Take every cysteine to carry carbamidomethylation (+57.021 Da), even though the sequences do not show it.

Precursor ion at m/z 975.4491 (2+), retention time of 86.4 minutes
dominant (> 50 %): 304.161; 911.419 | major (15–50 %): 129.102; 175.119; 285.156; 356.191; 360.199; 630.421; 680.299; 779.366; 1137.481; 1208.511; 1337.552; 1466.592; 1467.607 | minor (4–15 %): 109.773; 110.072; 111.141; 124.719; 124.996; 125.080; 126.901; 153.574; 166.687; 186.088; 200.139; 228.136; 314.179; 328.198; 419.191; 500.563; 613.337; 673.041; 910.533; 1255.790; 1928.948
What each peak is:
ion	m/z
y1 +R	175.119
y2 +E	304.161
y3 +D	419.191
y6 +GGF	680.299
y7 +V	779.366
y10 +NED	1137.481
y11 +A	1208.511
y12 +E	1337.552
y13 +E	1466.592
b3 +LGN	285.156
b4 +A	356.191
b6 +KE	613.337
a4	328.198
internal-NA	186.088
internal-AK	200.139
internal-NAK	314.179
y13 M+1	1467.607
Plausible peptides: {"LGNAKEEANEDVGGFDER": 0.99}
Calculated monoisotopic mass: 1948.8763 Da
Error: +3.8 ppm
Share of listed intensity explained: 52%
Bonds covered: 11 of 17

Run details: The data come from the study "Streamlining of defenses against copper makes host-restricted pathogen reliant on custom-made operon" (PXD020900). Material from Bordetella bronchiseptica was analysed. Sample conditions: material: cells; medium: Stainer-Scholte medium. Enzyme used for proteolysis: trypsin. MS used: Q Exactive.